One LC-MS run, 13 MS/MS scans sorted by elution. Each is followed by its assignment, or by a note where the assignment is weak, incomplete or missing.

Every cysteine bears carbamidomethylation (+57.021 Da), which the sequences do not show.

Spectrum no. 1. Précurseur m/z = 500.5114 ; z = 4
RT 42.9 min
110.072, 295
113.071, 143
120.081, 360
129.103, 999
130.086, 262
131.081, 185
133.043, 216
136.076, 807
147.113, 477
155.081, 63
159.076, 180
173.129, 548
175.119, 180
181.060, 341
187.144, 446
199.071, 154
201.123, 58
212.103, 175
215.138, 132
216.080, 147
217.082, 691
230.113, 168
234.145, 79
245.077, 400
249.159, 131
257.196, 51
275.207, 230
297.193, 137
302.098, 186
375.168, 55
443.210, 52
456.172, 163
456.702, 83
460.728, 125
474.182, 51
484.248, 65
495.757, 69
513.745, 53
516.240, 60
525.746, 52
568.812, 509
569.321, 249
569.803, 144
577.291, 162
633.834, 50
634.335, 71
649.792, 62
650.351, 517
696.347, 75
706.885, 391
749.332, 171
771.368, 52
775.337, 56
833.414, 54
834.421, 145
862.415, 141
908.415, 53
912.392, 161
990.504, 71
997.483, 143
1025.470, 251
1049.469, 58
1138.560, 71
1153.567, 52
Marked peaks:
129.103  y1-H2O
136.076  immonium Y
217.082  a2
568.812  y10++
147.113  y1
245.077  b2
706.885  y12++
110.072  immonium H
130.086  y1-NH3
275.207  y2
302.098  b3
212.103  int GAT-H2O
230.113  int GAT
456.172  b5-H2O
257.196  y2-H2O
474.182  b5
Interpretation: DEGATILYGGDRPEHLKK
Match confidence: 90%
Precursor error: -0.3 ppm
Intensity explained: 46%
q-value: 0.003

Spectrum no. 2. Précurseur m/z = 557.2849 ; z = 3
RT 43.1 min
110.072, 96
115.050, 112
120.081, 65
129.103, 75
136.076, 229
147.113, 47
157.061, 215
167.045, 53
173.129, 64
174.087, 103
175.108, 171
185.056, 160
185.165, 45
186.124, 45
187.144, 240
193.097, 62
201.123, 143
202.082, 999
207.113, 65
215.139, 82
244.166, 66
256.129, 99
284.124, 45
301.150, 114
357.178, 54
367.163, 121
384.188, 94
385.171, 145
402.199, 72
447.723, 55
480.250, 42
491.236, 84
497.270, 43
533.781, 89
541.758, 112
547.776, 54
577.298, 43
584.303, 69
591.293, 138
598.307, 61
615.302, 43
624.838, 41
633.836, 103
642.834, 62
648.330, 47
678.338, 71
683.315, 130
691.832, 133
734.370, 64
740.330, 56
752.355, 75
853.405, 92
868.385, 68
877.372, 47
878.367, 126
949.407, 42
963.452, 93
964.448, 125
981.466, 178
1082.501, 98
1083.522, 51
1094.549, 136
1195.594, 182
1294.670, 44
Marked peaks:
202.082  b2
175.108  y2
185.056  b2-NH3
385.171  b4-NH3
691.832  b12++
683.315  b12-NH3++
301.150  b3
174.087  a2
110.072  immonium H
384.188  b4-H2O
402.199  b4
284.124  b3-NH3
497.270  b5-H2O
Interpretation: SNVTIQTHKEEDLVG
Match confidence: 90%
Precursor error: +0.6 ppm
Intensity explained: 34%
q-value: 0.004

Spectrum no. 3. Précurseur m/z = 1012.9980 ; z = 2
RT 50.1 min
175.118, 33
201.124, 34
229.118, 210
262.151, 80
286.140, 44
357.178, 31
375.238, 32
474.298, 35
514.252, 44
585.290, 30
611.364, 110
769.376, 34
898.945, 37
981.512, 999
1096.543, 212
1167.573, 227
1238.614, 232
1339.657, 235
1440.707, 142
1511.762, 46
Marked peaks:
981.512  y9
1339.657  y13
1238.614  y12
1167.573  y11
1096.543  y10
229.118  b2
1440.707  y14
611.364  y5
262.151  y2
1511.762  y15
286.140  int LGD
514.252  b5
898.945  y18++
474.298  y4
201.124  a2
769.376  b8-H2O
175.118  y1
375.238  y3
357.178  int LGDA
585.290  b6
Interpretation: VELGDATTAADPSGEHVISR
Match confidence: 99%
Precursor error: +0.2 ppm
Intensity explained: 100%
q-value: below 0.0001

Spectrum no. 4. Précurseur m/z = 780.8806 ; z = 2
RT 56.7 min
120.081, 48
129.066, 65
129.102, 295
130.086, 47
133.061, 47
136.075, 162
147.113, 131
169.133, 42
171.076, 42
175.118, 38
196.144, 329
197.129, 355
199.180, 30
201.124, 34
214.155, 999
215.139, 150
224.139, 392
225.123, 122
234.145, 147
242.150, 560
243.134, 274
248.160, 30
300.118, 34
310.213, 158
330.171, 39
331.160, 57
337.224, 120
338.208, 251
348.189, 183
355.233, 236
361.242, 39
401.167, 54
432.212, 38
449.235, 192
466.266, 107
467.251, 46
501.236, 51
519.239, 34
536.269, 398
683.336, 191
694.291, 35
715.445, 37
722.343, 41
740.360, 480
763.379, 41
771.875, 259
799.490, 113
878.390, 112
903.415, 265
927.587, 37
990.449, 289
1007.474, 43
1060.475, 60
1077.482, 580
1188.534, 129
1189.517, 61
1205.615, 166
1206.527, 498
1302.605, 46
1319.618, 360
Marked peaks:
214.155  a2
1077.482  y10
242.150  b2
1206.527  y11
740.360  y7
536.269  y5
224.139  b2-H2O
1319.618  y12
129.102  y1-H2O
990.449  y9
243.134  int IE
903.415  y8
771.875  parent-H2O++
338.208  b3-NH3
355.233  b3
449.235  y4
683.336  y6
348.189  y3
136.075  immonium Y
215.139  int IE-CO
234.145  y2
147.113  y1
1188.534  y11-H2O
225.123  b2-NH3
337.224  b3-H2O
466.266  b4-H2O
1189.517  y11-NH3
331.160  y3-NH3
120.081  immonium F
130.086  y1-NH3
467.251  b4-NH3
1007.474  b9-H2O
722.343  y7-H2O
432.212  y4-NH3
519.239  y5-NH3
Interpretation: QLIESSYGFSTNSK
Match confidence: 99%
Precursor error: -0.1 ppm
Intensity explained: 80%
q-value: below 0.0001

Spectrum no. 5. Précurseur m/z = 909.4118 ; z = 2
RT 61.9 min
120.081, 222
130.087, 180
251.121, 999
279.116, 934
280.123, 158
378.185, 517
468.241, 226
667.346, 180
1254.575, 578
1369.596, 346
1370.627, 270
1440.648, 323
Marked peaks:
251.121  a2
279.116  b2
1254.575  y12
378.185  b3
1369.596  y13
1440.648  y14
468.241  y4
120.081  immonium F
130.087  y1-NH3
667.346  y6
Interpretation: MFVADGGECLAAQSYAK
Match confidence: 90%
Precursor error: -1.8 ppm
Intensity explained: 91%
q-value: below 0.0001

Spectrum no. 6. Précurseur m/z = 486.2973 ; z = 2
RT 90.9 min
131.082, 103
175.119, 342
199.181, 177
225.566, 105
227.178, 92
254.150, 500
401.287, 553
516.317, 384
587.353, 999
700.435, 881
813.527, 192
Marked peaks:
587.353  y5
700.435  y6
401.287  y3
254.150  b3-H2O
516.317  y4
175.119  y1
813.527  y7
199.181  int LL-CO
131.082  a2
227.178  int LL
Interpretation: GTLLADLLR
Match confidence: 99%
Precursor error: -1.1 ppm
Intensity explained: 98%
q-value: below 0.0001

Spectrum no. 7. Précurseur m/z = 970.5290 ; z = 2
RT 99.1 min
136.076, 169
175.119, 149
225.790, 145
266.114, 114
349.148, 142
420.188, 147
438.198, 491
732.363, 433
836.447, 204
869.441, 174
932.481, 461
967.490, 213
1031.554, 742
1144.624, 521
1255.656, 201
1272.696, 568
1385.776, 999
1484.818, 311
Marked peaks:
1385.776  y13
1031.554  y10
1272.696  y12
1144.624  y11
438.198  b5-H2O
932.481  y9
732.363  y7
1255.656  y12-NH3
175.119  y1
266.114  b3-H2O
Interpretation: EGPTAVLQIVSLGSELGNR
Match confidence: 90%
Precursor error: +3.1 ppm
Intensity explained: 76%
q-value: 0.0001

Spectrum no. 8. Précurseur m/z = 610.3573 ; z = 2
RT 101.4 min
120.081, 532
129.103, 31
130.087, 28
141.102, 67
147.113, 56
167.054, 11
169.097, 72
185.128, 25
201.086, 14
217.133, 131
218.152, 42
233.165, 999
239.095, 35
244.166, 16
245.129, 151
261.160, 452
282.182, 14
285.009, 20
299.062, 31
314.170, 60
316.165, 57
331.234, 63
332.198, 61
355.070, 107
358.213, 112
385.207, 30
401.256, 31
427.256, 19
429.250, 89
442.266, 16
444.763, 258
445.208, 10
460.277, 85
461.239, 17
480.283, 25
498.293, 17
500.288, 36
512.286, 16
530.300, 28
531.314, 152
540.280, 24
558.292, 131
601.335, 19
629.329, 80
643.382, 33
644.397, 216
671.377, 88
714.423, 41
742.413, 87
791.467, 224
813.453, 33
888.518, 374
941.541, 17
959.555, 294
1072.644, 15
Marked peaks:
233.165  a2
120.081  immonium F
261.160  b2
888.518  y8
959.555  y9
444.763  y8++
791.467  y7
644.397  y6
531.314  y5
245.129  int PF
558.292  int PFLAE
217.133  int PF-CO
358.213  int PFL
429.250  b4
671.377  int PFLAEL
460.277  y4
169.097  int AP
141.102  int AP-CO
331.234  y3
332.198  b3
314.170  int LAE
316.165  int APF
147.113  y1
218.152  y2
401.256  a4
129.103  y1-H2O
385.207  int AELA
130.087  y1-NH3
480.283  y9++
185.128  int IA
427.256  int LAEL
461.239  int FLAE
941.541  y9-H2O
442.266  y4-H2O
1072.644  y10
282.182  int IAP
201.086  int AE
Interpretation: FIAPFLAELAK
Match confidence: 99%
Precursor error: -1.0 ppm
Intensity explained: 89%
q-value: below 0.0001

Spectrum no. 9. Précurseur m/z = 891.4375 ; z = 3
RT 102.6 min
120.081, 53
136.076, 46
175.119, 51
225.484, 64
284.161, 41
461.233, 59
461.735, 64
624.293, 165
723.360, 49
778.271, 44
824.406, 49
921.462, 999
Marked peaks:
921.462  y8
624.293  y5
461.735  y8++ isotope
461.233  y8++
120.081  immonium F
175.119  y1
824.406  y7
723.360  y6
136.076  immonium Y
284.161  b3-H2O
Interpretation: TSLVNVIATGGYSEDMIPTVGFNMR
Match confidence: 60%
Other candidates: none of these (40%)

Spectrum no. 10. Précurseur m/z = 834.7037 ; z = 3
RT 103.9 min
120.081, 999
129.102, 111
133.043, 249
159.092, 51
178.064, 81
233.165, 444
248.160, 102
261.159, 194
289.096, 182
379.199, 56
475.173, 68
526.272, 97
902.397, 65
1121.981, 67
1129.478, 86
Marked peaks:
120.081  immonium F
233.165  a2
133.043  immonium C(cam)
261.159  b2
289.096  int CQ
129.102  y1-H2O
248.160  y2
526.272  y4
1129.478  y9
475.173  int CQW
379.199  y3
159.092  immonium W
Interpretation: FLCQWLLDHCLDDMEFMTK
Match confidence: 90%
Precursor error: +0.2 ppm
Intensity explained: 93%
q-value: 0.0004

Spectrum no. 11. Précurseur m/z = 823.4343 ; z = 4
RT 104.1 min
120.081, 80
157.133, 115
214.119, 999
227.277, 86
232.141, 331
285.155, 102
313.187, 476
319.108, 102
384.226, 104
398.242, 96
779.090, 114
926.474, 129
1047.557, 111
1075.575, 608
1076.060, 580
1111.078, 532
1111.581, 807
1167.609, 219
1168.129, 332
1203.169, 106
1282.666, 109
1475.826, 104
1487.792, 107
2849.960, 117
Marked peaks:
214.119  b2
1111.581  y22++ isotope
1075.575  y21++
1111.078  y22++
313.187  b3
232.141  y2
1167.609  y23++
926.474  y17++
1487.792  y14
384.226  b4
285.155  int NVA
319.108  int ACS
398.242  int NVAL
Interpretation: VNVALACSAALAGAAVLNHAEVVSLLKDEGDGR
Match confidence: 90%
Precursor error: -0.2 ppm
Intensity explained: 71%
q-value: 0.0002

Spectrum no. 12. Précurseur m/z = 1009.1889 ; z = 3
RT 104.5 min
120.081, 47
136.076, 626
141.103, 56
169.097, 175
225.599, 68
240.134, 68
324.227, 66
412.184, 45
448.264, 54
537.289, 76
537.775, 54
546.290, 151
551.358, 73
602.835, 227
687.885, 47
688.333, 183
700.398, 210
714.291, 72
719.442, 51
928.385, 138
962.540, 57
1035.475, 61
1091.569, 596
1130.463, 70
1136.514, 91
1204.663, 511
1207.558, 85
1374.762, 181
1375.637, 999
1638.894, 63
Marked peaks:
1375.637  y13
136.076  immonium Y
1091.569  b10
1204.663  b11
688.333  y13++
1374.762  b13
169.097  int PA
1136.514  y10
1207.558  y11
551.358  b5
240.134  int PAA
324.227  b3
1035.475  y9
962.540  b9
141.103  int PA-CO
448.264  y4
719.442  b7
412.184  int PANE
Interpretation: LPIINPANEEIIGYIPAATEEDVDMAVK
Match confidence: 85%
Other candidates: none of these (15%)
Precursor error: +2.7 ppm
Intensity explained: 76%
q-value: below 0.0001

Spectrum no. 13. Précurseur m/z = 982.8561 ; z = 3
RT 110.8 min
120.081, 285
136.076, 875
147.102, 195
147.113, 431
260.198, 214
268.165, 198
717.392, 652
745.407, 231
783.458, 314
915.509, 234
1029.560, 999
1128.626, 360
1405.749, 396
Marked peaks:
1029.560  y9
136.076  immonium Y
717.392  b7
147.113  y1
1405.749  y13
1128.626  y10
783.458  y7-NH3
120.081  immonium F
915.509  y8
260.198  y2
268.165  int PGL
Interpretation: AGFTLNIIDTPGLVEGGYVNDQALDLIK
Match confidence: 90%
Precursor error: +2.7 ppm
Intensity explained: 92%
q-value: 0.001

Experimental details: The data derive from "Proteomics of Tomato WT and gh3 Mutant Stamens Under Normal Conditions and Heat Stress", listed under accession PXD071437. Taxon: Solanum lycopersicum. Conditions of this sample: strain: Micro-Tom; material: stamens from 10 mm floral buds. Cleaved with trypsin. Spectra were acquired on Q Exactive.